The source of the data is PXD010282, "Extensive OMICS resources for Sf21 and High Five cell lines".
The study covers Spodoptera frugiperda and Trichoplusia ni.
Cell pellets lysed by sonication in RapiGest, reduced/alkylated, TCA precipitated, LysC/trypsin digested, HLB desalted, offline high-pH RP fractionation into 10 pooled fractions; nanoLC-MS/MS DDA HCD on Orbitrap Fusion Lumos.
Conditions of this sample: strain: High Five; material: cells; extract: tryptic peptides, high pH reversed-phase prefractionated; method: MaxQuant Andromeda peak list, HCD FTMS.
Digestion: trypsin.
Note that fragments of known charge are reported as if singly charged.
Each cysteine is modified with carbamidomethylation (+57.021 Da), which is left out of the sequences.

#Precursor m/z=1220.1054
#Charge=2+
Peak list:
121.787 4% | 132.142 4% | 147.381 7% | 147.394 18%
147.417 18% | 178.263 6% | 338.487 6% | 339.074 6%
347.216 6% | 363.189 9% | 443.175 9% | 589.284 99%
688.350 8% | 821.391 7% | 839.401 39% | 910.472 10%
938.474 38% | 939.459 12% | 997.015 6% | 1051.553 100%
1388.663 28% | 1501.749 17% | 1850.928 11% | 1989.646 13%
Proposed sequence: (pyro)-QSLGVFSHVIPSNTDSVVPESEK
Match probability: 90%
Modifications: cyclisation to pyroglutamate on the N-terminus | Formula: C107H167N27O38 | Monoisotopic mass: 2438.1965 Da | Precursor mass error: -0.1 ppm | Intensity explained: 76% | Bonds covered: 6 of 22 | Protein's organism: Trichoplusia ni | Precursor neutral mass: 2438.196 Da | Order not fixed by the main ion series: Q1-H8, P11-V17, P19-E20, S21-K23
Ions assigned: y3+ +SEK 363.19, y5+ +PE 589.28, y6+ +V 688.35, y13+ 1388.66, y14+ +I 1501.75, b8+ 839.40, b9+ +V 938.47, b10+ +I 1051.55, b18+ 1850.93, b8-H2O+ 821.39, PESE internal 443.18